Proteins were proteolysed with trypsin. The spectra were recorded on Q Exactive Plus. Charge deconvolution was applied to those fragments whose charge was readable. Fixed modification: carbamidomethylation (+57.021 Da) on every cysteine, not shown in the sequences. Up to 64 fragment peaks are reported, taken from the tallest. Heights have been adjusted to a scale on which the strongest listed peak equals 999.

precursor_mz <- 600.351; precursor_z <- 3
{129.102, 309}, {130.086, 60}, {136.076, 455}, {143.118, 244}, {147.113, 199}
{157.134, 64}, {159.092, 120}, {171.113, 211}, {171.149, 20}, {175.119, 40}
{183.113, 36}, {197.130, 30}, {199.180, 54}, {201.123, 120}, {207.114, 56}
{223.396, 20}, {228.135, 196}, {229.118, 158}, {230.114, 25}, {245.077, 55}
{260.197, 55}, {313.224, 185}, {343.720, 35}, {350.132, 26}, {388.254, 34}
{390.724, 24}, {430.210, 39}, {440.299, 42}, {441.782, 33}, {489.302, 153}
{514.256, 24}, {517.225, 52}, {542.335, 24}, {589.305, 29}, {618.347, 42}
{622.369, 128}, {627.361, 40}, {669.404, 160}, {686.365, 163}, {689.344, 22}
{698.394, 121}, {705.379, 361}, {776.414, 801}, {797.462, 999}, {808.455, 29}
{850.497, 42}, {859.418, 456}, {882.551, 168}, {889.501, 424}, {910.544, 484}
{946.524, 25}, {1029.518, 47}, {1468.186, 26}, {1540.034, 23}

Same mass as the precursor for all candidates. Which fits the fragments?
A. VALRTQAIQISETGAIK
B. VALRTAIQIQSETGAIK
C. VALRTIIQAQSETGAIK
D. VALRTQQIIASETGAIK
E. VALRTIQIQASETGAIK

The answer is D. Matched b and y ions per candidate: 11 for A, 10 for B, 9 for C, 14 for D and 10 for E.

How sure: confident, 99%
Assigned peaks: 129.102 (y1-18); 130.086 (y1-17); 143.118 (a2); 147.113 (y1); 171.113 (b2); 230.114 (int. TQ); 260.197 (y2); 313.224 (y3-18); 388.254 (y4); 390.724 (b7-17(2+)); 440.299 (b4); 489.302 (y5); 618.347 (y6); 669.404 (b6); 705.379 (y7); 776.414 (y8); 797.462 (b7); 850.497 (y16(2+)); 882.551 (a8); 889.501 (y9); 910.544 (b8)